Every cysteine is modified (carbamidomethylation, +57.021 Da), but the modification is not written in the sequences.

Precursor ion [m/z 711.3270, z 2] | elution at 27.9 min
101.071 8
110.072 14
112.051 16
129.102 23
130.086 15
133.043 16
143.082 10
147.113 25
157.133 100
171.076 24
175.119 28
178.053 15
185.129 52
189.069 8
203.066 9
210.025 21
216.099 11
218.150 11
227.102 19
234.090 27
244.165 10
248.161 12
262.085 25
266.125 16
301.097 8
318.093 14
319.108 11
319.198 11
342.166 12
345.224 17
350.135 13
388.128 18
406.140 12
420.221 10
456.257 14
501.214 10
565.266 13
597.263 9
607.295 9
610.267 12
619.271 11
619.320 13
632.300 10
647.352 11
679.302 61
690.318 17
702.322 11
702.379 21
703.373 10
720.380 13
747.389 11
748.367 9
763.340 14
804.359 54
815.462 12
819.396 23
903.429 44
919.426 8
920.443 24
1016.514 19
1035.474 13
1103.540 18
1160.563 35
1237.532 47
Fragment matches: imm(H) = 110.072 | y(1)-H2O = 129.102 | y(1)-NH3 = 130.086 | y(1) = 147.113 | a(2) = 157.133 | b(2) = 185.129 | y(2) = 218.150 | a(3) = 244.165 | internal SDD = 318.093 | y(3) = 319.198 | y(4) = 456.257 | y(11)-H2O²⁺ = 610.267 | y(11)²⁺ = 619.271 | y(5) = 619.320 | parent-H2O²⁺ = 702.322 | y(6) = 748.367 | y(7) = 819.396 | y(8)-NH3 = 903.429 | y(8) = 920.443 | y(9) = 1035.474 | y(11) = 1237.532
Best match: ALSDDTAEYHTAK
Confidence: 0.90
PTMs: none
Molecular formula: C60H92N16O24
Theoretical neutral mass: 1420.6470 Da
Matched intensity: 41%
Backbone bonds with an ion: 10 of 12
Protein: Peptidase M3A/M3B catalytic domain-containing protein (PLOB_00015850, A0ABN8RDF0)
Location: 53-65
Organism: Porites lobata
Probably mixed in: STQGQGVMPDGTSR [z=2] - y(1) = 175.119 | y(4) = 420.221 | y(6) = 632.300 | y(7) = 763.340 | y(9) = 919.426

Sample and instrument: Species sampled: Porites lobata. Reciprocal transplant experiment with lobe coral colonies from a polluted nearshore site and a less polluted offshore site, testing whether the populations are locally adapted. Fragments of three colonies per population were back- or cross-transplanted for 30 days (4 origin-by-site treatments) and the coral host proteome was compared. Conditions of this sample: material: coral fragment; extract: host S9 post-mitochondrial protein fraction, tryptic digest. Protease used: trypsin. Fragmentation: HCD; instrument: Q Exactive.